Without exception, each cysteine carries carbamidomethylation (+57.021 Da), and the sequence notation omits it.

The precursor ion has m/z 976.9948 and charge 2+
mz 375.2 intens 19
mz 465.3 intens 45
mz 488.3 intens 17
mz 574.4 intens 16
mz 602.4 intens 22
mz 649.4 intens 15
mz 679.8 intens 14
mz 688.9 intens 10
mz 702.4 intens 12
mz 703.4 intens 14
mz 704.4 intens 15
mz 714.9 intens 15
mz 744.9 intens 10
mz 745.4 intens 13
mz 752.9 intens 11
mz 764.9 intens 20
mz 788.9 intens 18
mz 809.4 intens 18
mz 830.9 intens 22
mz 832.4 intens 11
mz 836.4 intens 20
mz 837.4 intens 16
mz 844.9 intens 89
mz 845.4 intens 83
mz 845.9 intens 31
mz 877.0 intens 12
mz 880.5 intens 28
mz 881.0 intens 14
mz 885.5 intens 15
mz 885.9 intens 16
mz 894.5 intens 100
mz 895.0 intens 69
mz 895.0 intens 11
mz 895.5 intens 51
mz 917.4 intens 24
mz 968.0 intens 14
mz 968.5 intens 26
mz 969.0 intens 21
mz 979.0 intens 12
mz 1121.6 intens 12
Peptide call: FIGGLNTETNEKALEAVF (near certain)
Modified residues: none
Elemental formula: C88H137N21O29
Calculated mass: 1951.9891 Da
Share of listed intensity explained: 40%
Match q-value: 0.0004
Protein: RNA-binding motif protein, X chromosome (RBMX, P38159)
Location: 11-28
Organism: Homo sapiens
Order taken from the database: F1-G4, T9-K12, A13-L14, E15-A16, V17-F18
Fragment ions: 375.2 is b(4), 465.3 is y(4), 488.3 is b(5), 574.4 is a(6), 602.4 is b(6), 649.4 is y(6), 703.4 is b(7), 744.9 is b(14)(2+), 809.4 is b(15)(2+) or y(15)-18(2+), 832.4 is b(8), 844.9 is b(16)(2+), 894.5 is b(17)(2+) or y(17)-18(2+), 968.0 is p-18(2+), 1121.6 is y(10)

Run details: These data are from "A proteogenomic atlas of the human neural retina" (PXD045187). Taxon: Homo sapiens. Sample details: material: neural retina; clinical group: healthy (no visual impairment). Enzyme used for proteolysis: chymotrypsin. The data come from timsTOF Pro 2. MS2 resolution: low (0.5 m/z tolerance).